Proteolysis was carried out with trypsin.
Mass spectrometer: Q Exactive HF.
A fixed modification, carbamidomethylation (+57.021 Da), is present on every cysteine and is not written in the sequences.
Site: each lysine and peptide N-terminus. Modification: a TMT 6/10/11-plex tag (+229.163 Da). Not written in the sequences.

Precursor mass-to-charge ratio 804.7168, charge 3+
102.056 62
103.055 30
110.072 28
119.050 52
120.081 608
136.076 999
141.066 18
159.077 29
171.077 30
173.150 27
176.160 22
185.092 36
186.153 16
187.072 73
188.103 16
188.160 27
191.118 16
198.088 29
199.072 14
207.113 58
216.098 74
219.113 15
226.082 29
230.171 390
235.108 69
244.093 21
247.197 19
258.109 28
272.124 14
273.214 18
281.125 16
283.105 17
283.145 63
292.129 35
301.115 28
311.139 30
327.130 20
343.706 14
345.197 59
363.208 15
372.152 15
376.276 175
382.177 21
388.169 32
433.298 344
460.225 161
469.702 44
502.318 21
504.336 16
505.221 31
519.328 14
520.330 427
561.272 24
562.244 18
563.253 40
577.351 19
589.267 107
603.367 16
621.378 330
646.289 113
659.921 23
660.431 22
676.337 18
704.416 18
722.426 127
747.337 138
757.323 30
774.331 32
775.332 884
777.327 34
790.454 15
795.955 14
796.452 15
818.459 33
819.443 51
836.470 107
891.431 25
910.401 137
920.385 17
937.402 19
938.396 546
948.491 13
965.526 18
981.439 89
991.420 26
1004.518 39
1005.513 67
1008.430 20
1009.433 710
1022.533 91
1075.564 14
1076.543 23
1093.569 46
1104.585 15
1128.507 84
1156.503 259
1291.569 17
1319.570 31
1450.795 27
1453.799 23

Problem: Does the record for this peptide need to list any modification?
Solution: No modification to report.

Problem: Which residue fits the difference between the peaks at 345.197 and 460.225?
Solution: The difference is 115.028, which corresponds to aspartate (D), residue mass 115.027.

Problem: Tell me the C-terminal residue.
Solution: K, lysine.

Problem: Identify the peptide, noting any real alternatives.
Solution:
* DDEGEYAFYAGENTTSGK, firm, 99%

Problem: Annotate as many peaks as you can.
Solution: y1 at 376.276; y2 at 433.298; y3 at 520.330; y4 at 621.378; y5 at 722.426; y6 at 836.470; y8 at 1022.533; y9 at 1093.569; b1 at 345.197; b2 at 460.225; b3 at 589.267; b4 at 646.289; b5 at 775.332; b6 at 938.396; b7 at 1009.433; b8 at 1156.503; b9 at 1319.570; y3-18 at 502.318; y4-18 at 603.367; y5-18 at 704.416; y6-18 at 818.459; y6-17 at 819.443; y7-17 at 948.491; y8-18 at 1004.518; y8-17 at 1005.513; y9-18 at 1075.564; y9-17 at 1076.543; b5-18 at 757.323; b6-18 at 920.385; b7-18 at 991.420; a3 at 561.272; a5 at 747.337; a6 at 910.401; a7 at 981.439; a8 at 1128.507; a9 at 1291.569; internal-EG-28 at 159.077; internal-EG at 187.072; internal-NT-28 at 188.103; internal-AF-28 at 191.118; internal-NT-18 at 198.088; internal-YA-28 at 207.113; internal-NT at 216.098; internal-AF at 219.113; internal-EN-18 at 226.082; internal-YA at 235.108; internal-EN at 244.093; internal-AGE at 258.109; internal-GEN-18 at 283.105; internal-FY-28 at 283.145; internal-YAG at 292.129; internal-GEN at 301.115; internal-FY at 311.139; internal-AGEN at 372.152; internal-YAF at 382.177; E immonium at 102.056; F immonium at 120.081; Y immonium at 136.076; intact tag at 230.171

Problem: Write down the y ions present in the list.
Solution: y1, y2, y3, y4, y5, y6, y8 and y9.

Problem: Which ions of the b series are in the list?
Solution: b1, b2, b3, b4, b5, b6, b7, b8 and b9.